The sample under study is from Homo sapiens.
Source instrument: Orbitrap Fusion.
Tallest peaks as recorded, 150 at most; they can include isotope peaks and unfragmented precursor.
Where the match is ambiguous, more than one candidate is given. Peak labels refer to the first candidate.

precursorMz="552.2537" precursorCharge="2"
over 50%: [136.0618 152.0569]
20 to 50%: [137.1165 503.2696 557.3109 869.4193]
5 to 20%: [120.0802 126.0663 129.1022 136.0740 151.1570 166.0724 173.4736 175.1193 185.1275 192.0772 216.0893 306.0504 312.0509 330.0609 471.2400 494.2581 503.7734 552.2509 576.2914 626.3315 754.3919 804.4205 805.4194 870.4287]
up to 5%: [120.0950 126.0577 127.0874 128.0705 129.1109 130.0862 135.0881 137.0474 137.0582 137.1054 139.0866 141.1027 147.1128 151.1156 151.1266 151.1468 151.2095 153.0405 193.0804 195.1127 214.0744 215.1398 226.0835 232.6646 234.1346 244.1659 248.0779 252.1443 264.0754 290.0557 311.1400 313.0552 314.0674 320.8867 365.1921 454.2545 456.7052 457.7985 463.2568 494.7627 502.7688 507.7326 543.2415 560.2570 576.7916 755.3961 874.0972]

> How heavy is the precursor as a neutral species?
1102.493 Da, found by subtracting 1.00728 from the m/z and multiplying the difference by 2.

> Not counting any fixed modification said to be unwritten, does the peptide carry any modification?
Yes. To be listed: a heavy SILAC label on K1, phosphorylation on S5 and a heavy SILAC label on R9.

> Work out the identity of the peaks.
{"185.13": "y1 +R(+10.01)", "557.31": "y4 +PFQ", "252.14": "b2 +K(+8.01)D", "626.33": "y5-H3PO4", "754.39": "y7-H3PO4", "869.42": "y8-H3PO4", "234.13": "b2-H2O", "503.27": "parent-H3PO4++", "543.24": "parent-H2O++", "552.25": "parent++", "120.08": "imm. F", "503.77": "parent-H3PO4++ M+1", "755.40": "y7-H3PO4 M+1", "870.43": "y8-H3PO4 M+1"}

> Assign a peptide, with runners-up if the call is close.
- K(+8.01)DGAS(+79.97)PFQR(+10.01) (99%)